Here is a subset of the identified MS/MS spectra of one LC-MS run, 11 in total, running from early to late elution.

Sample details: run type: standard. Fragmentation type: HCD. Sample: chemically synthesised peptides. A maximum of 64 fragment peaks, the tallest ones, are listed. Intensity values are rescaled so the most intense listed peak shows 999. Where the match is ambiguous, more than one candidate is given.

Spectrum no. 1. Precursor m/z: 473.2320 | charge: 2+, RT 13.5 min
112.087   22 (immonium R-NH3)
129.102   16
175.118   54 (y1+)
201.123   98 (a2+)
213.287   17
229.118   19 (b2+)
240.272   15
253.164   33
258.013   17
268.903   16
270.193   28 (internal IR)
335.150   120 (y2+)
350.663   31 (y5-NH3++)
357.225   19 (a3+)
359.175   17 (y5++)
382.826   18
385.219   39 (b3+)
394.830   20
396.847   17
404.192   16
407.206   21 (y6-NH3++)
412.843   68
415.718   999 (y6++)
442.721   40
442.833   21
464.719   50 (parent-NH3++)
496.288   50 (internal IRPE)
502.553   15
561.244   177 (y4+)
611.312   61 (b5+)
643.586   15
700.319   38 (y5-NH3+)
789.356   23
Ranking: {"DIRPEC(+57.02)R": 0.98}
Matched intensity: 83%; Observed mass: 944.449 Da; Order not fixed by the main ion series: P4-E5

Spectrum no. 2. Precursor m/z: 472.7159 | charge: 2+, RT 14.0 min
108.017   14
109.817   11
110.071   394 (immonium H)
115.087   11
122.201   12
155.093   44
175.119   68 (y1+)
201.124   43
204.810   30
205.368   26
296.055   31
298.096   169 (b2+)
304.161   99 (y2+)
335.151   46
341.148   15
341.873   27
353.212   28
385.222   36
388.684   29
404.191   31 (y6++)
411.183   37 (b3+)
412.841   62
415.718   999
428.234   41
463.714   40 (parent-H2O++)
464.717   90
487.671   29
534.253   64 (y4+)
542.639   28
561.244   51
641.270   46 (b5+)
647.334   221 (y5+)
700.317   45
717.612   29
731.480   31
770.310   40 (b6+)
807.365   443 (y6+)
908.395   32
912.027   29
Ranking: {"HC(+57.02)LTEER": 0.95}
Matched intensity: 47%; Observed mass: 943.417 Da; Order not fixed by the main ion series: T4-E5

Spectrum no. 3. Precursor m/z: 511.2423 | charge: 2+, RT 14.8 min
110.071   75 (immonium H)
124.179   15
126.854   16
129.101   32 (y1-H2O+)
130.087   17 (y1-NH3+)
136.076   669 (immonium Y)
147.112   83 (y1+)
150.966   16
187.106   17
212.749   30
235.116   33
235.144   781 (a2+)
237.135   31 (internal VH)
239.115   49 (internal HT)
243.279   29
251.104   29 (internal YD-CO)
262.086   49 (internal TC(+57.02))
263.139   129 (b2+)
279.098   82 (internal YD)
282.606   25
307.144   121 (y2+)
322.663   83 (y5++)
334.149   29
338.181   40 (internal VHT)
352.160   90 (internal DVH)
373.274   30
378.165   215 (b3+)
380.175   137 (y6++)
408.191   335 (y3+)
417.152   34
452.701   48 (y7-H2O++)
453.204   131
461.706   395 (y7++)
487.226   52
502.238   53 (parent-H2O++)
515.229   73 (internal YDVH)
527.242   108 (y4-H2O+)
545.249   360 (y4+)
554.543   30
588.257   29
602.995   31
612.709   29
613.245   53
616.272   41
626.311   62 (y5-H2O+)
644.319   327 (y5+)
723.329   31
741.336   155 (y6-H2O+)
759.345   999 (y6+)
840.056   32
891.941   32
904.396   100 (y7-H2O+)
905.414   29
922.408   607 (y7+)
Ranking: {"VYDVHTC(+57.02)K": 0.99}
Matched intensity: 89%; Observed mass: 1020.470 Da; Order not fixed by the main ion series: none

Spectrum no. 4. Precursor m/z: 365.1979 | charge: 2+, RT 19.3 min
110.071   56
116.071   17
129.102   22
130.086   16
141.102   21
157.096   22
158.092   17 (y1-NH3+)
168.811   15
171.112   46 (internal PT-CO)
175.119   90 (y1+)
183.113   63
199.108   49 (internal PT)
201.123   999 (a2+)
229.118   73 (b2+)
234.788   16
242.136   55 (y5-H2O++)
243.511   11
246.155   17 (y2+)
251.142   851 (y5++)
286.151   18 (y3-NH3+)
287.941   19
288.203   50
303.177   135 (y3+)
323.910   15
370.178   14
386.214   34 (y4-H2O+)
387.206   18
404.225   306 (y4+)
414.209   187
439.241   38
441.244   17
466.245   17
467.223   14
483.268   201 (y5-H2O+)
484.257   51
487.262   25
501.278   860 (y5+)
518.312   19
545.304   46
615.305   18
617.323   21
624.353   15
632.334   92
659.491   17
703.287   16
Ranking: {"DLPTGAR": 0.99}
Matched intensity: 80%; Observed mass: 728.381 Da; Order not fixed by the main ion series: D1-L2

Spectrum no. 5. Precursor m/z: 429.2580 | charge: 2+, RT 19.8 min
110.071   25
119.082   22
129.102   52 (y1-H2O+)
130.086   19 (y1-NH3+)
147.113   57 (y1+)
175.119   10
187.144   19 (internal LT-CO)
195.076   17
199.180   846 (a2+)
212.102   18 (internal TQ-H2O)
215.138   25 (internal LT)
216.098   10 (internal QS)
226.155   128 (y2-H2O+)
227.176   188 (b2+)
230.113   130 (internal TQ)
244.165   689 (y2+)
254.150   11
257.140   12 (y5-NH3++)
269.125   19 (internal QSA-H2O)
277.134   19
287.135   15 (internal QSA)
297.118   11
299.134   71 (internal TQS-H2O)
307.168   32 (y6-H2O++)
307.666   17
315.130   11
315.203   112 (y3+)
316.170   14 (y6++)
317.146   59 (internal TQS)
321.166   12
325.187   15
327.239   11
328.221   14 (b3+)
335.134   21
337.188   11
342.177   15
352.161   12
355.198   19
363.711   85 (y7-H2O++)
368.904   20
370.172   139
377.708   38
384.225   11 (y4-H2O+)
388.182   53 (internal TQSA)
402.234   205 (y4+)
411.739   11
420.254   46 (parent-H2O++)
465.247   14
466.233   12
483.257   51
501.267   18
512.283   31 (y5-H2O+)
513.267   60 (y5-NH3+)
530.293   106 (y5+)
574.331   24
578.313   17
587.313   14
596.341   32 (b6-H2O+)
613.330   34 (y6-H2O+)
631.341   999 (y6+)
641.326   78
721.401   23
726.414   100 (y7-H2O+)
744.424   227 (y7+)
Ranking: {"LLTQSAPK": 0.99}
Matched intensity: 86%; Observed mass: 856.501 Da; Order not fixed by the main ion series: none

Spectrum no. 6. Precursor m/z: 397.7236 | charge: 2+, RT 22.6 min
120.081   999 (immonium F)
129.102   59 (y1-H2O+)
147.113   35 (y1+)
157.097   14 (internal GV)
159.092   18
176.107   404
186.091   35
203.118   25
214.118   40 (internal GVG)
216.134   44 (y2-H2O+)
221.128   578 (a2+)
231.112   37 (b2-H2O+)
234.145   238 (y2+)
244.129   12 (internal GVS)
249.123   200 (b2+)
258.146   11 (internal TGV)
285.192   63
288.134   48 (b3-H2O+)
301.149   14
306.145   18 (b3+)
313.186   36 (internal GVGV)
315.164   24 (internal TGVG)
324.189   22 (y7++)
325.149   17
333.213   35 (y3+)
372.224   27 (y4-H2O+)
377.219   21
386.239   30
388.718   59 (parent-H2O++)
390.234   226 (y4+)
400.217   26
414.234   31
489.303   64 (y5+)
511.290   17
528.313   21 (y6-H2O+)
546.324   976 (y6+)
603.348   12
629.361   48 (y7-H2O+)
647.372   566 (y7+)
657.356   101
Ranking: {"FTGVGVSK": 0.99}
Matched intensity: 85%; Observed mass: 793.433 Da; Order not fixed by the main ion series: none

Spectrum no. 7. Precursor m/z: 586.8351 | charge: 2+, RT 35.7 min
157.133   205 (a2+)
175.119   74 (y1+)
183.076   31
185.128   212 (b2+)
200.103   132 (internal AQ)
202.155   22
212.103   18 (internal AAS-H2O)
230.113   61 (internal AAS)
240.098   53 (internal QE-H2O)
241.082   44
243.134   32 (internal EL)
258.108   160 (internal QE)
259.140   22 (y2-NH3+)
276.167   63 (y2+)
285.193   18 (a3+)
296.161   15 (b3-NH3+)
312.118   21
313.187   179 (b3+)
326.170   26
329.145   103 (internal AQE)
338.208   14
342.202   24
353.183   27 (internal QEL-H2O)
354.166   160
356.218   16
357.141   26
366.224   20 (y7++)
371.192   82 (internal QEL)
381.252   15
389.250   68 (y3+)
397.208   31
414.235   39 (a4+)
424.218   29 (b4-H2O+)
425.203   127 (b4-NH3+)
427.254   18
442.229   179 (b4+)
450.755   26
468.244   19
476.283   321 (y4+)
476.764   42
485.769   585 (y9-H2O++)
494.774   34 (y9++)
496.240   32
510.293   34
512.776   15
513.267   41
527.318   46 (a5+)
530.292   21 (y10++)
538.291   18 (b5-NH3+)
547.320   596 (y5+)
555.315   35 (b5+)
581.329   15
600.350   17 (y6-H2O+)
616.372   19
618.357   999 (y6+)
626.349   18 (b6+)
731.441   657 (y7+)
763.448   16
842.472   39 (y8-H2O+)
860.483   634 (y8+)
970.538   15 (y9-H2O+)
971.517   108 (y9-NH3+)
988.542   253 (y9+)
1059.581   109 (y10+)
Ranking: {"LAQELAASLTR": 0.99}
Matched intensity: 90%; Observed mass: 1171.656 Da; Order not fixed by the main ion series: none

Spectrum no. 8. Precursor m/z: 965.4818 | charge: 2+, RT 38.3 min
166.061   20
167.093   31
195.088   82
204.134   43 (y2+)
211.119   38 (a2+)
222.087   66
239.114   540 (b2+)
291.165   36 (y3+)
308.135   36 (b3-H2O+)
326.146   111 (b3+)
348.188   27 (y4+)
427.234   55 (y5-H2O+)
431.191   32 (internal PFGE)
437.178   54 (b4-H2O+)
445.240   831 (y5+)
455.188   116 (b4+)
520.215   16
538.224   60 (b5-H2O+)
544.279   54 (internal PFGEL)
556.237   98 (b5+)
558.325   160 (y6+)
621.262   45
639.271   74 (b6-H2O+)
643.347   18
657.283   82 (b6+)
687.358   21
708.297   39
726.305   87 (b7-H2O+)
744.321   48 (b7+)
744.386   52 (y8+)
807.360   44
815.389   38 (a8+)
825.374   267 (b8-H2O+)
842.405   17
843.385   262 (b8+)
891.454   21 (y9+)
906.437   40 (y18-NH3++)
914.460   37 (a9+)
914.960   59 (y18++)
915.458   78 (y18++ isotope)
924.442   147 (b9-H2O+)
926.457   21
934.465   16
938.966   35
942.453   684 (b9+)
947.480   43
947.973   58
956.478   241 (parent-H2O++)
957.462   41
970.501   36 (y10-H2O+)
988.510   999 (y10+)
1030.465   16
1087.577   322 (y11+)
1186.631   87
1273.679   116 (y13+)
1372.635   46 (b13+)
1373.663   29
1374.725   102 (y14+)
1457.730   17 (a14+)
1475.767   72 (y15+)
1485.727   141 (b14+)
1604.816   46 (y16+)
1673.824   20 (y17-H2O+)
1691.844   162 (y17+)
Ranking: {"THSETTSVVPFGELPGSGK": 0.99}
Matched intensity: 90%; Observed mass: 1928.949 Da; Order not fixed by the main ion series: G12-E13, G18-K19

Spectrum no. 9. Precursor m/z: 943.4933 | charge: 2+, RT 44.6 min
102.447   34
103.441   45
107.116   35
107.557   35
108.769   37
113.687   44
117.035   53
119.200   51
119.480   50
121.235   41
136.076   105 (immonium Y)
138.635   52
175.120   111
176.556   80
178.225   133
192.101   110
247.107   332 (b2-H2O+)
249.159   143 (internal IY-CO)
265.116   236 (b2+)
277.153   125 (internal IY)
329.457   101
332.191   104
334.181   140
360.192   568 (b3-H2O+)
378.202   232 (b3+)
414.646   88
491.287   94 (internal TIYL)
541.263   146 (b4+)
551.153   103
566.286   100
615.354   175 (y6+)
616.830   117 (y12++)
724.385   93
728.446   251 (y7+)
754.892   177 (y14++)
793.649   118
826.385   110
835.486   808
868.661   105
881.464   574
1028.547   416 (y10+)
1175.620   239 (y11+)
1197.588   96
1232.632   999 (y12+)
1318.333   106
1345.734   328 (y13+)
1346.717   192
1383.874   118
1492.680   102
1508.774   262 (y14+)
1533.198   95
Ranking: {"YTIYLGFGQDLSAGRPK": 0.99}
Matched intensity: 55%; Observed mass: 1884.972 Da; Order not fixed by the main ion series: Y1-T2, G8-D10, S12-K17

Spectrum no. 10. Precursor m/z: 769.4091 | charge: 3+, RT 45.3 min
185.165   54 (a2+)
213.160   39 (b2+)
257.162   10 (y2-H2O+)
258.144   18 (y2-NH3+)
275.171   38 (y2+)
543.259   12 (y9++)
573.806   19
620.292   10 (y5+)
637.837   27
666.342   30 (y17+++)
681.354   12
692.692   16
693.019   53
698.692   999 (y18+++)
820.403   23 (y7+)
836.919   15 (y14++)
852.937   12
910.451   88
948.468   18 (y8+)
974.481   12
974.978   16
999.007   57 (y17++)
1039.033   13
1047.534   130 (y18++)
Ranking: {"VLPPNLVNLNFHQSLTEDQK": 0.90}
Matched intensity: 85%; Observed mass: 2305.205 Da; Order not fixed by the main ion series: V1-L2, P4-L6, V7-F11, S14-L15, T16-D18, Q19-K20

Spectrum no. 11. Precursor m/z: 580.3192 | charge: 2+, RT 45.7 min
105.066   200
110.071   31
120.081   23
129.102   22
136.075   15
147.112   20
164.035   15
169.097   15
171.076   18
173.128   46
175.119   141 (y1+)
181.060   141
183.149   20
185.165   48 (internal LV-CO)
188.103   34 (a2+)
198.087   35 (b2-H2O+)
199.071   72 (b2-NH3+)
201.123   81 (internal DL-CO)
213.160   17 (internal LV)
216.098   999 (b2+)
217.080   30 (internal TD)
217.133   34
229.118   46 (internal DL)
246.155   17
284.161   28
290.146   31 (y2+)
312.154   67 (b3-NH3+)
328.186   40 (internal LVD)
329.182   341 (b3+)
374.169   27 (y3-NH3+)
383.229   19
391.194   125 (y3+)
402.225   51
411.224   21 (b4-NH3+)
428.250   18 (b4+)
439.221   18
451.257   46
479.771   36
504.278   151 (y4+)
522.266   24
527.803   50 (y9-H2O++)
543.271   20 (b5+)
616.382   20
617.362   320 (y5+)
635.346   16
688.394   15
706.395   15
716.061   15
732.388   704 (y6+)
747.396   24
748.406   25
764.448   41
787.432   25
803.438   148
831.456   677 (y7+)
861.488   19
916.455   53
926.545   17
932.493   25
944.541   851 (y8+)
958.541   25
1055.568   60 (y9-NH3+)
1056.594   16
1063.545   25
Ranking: {"SQLVDLLTDR": 0.99}
Matched intensity: 79%; Observed mass: 1158.624 Da; Order not fixed by the main ion series: S1-Q2